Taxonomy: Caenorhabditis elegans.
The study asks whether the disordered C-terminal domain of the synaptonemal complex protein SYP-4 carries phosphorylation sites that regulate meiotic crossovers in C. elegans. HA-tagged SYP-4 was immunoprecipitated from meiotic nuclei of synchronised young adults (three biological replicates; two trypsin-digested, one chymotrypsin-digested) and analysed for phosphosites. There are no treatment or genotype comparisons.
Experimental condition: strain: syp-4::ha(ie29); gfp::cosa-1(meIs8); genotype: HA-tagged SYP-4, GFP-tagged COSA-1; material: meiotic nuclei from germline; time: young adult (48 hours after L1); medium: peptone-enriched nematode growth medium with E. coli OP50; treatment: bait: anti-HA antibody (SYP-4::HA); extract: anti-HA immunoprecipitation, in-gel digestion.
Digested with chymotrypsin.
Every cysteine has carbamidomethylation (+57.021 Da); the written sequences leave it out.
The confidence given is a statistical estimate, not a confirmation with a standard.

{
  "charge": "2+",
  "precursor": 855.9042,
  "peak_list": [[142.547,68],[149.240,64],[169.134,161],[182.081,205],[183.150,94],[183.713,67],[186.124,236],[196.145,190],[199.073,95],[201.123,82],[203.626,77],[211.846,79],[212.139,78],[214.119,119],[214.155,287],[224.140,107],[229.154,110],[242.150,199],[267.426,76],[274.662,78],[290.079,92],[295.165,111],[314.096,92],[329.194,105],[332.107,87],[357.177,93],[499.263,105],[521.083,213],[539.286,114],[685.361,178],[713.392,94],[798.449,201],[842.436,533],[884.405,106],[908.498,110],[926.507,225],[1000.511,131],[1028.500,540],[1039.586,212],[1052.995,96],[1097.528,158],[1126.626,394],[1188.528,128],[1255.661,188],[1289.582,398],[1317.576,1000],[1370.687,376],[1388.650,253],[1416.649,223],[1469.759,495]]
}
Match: NVERTLEGECEVLY (prob. 0.99)
PTMs: only the fixed ones; Calculated monoisotopic mass: 1709.7931 Da; Precursor error: +0.5 ppm; Backbone bonds with an ion: 9 of 13; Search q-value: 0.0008; Taxon: Caenorhabditis elegans; Stretches of unproven order: N1-V2, E3-R4, T5-L6, G8-E9
Annotation: 1317.576: b11; 1028.500: b9; 842.436: b7; 1289.582: a11; 1388.650: a12; 186.124: a2; 1416.649: b12; 182.081: y1; 1000.511: a9; 1188.528: b10; 214.119: b2; 295.165: y2; 499.263: b4; 713.392: b6